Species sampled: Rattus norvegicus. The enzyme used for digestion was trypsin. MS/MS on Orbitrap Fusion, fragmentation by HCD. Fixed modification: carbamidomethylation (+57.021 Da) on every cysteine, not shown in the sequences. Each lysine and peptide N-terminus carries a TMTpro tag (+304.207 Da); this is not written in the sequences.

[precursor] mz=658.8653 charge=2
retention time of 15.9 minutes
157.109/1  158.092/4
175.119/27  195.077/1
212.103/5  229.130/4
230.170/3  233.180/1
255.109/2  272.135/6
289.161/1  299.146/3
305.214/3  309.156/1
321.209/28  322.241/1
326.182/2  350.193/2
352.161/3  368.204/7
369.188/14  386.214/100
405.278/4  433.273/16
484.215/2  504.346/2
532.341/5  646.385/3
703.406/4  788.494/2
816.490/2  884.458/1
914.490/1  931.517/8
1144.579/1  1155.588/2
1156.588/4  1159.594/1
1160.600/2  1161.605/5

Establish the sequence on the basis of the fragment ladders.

The precursor appears at m/z 658.8653 with charge 2+; its neutral mass is 1315.716 Da.

y series, read from the C-terminus, beginning at water plus a proton (19.018):
y1 175.119: +156.101 = R
y2 289.161: +114.042 = N
y3 386.214: +97.053 = P
y? 884.458: +498.244 = residues left unassigned
From the end of the y ladder to the whole peptide (MH+): 432.27 = Q with the terminal +304.21

b ladder, read from the N-terminal end, beginning with a proton (1.007):
b1 433.273: +432.266 = Q with the terminal +304.21
b2 532.341: +99.068 = V
b3 646.385: +114.044 = N
b4 703.406: +57.021 = G
b5 816.490: +113.084 = L/I
b6 931.517: +115.027 = D
Last b ion to MH+ minus water: 367.20 = residues left unassigned

The peptide assignment is QVNGIDPNR, for which the calculated mass is 1315.717 Da. These steps cannot tell L from I.

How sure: confident
Fragment ions: 157.109 y1-H2O | 158.092 y1-NH3 | 175.119 y1 | 212.103 int. PN | 272.135 y2-NH3 | 289.161 y2 | 305.214 intact tag | 368.204 y3-H2O | 369.188 y3-NH3 | 386.214 y3 | 405.278 a1 | 433.273 b1 | 484.215 y4-NH3 | 504.346 a2 | 532.341 b2 | 646.385 b3 | 703.406 b4 | 788.494 a5 | 816.490 b5 | 884.458 y8 | 914.490 b6-NH3 | 931.517 b6